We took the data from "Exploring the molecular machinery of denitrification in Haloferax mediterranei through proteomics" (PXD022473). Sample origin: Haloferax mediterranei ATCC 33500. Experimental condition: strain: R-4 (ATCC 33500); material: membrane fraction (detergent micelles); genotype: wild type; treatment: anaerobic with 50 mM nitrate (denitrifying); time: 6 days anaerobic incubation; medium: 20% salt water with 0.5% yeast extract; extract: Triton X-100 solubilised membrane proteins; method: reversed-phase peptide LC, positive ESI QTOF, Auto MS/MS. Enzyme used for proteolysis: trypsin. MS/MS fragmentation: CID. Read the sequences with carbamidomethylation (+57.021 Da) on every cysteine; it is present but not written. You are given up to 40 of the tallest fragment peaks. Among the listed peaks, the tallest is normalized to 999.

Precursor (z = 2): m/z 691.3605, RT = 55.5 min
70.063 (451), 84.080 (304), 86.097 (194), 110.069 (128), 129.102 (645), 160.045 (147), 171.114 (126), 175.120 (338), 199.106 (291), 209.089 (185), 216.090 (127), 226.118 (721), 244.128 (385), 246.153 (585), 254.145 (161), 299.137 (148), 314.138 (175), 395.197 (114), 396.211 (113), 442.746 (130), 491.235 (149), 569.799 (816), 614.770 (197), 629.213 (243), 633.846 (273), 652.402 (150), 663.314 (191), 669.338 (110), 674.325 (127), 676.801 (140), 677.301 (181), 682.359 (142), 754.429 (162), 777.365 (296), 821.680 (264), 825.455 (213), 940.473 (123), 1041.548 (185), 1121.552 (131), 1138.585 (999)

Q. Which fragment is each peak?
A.
* 70.063 = immonium P
* 84.080 = immonium K-NH3
* 86.097 = immonium L/I
* 171.114 = internal-AV
* 175.120 = y1
* 199.106 = internal-PT
* 226.118 = b2-H2O
* 244.128 = b2
* 395.197 = y3
* 569.799 = y10++
* 633.846 = y11++
* 682.359 = precursor-H2O++
* 754.429 = y6
* 825.455 = y7
* 940.473 = y8
* 1041.548 = y9
* 1121.552 = y10-NH3
* 1138.585 = y10

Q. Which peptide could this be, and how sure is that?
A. DKPTDAVLFYGR
ID confidence: 0.99

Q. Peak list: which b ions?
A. b2.

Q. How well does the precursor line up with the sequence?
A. The theoretical m/z is 691.3592, which gives an error of +1.9 ppm.